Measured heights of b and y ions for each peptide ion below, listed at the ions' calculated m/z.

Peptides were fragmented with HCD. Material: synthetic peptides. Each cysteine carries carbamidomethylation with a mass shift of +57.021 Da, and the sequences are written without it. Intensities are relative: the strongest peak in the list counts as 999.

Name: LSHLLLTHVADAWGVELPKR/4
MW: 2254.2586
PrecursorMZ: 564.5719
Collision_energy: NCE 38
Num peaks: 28
175.119 615 y1+
200.637 169 y3++
201.123 366 b2+
257.179 60 y4++
303.214 83 y2+
321.700 48 y5++
338.182 467 b3+
371.235 68 y6++
400.267 999 y3+
451.266 334 b4+
458.274 153 b8++
507.808 154 b9++
513.351 542 y4+
564.350 849 b5+
600.840 307 b11++
636.359 211 b12++
642.393 864 y5+
670.870 74 y12++
677.434 58 b6+
694.390 73 b19+++
741.462 124 y6+
757.909 206 b14++
778.482 66 b7+
798.483 560 y7+
807.444 78 b15++
984.562 106 y8+
1014.609 72 b9+
1271.711 55 b12+

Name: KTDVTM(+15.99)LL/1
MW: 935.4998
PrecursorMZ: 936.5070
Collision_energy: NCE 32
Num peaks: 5
345.177 557 b3+
444.245 983 b4+
545.293 999 b5+
692.328 542 b6+
805.412 949 b7+

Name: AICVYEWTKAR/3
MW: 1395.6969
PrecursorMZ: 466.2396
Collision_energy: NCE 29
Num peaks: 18
175.119 102 y1+
185.128 226 b2+
238.153 15 y4++
246.156 45 y2+
331.193 48 y5++
345.159 87 b3+
374.251 42 y3+
395.714 81 y6++
444.228 35 b4+
475.299 131 y4+
477.246 402 y7++
526.780 264 y8++
606.795 999 y9++
607.291 745 b5+
661.378 243 y5+
663.337 47 y10++
790.421 202 y6+
953.484 369 y7+

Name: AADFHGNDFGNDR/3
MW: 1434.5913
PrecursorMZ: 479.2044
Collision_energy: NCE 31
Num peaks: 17
143.081 376 b2+
175.119 611 y1+
258.108 66 b3+
290.146 73 y2+
404.189 105 y3+
461.210 999 y4+
516.218 873 y9++
516.712 284 b10++
589.752 166 y10++
608.279 449 y5+
647.266 301 y11++
682.784 313 y12++
723.306 118 y6+
828.327 198 b8+
837.349 152 y7+
894.370 969 y8+
1031.429 107 y9+

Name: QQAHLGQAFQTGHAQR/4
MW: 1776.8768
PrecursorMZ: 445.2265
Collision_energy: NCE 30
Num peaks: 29
175.119 221 y1+
256.140 358 y4++
257.124 142 b2+
284.651 170 y5++
303.178 166 y2+
315.495 36 y8+++
318.167 64 b6++
335.175 321 y6++
374.215 706 y3+
382.196 78 b7++
399.204 195 y7++
417.714 27 b8++
465.220 60 b4+
472.738 578 y8++
484.248 71 y13+++
491.249 69 b9++
507.927 88 y14+++
508.257 609 y9++
511.274 383 y4+
568.295 742 y5+
572.286 72 y10++
578.305 23 b5+
600.797 355 y11++
635.326 270 b6+
657.339 83 y12++
669.343 999 y6+
797.401 349 y7+
944.470 154 y8+
1015.507 94 y9+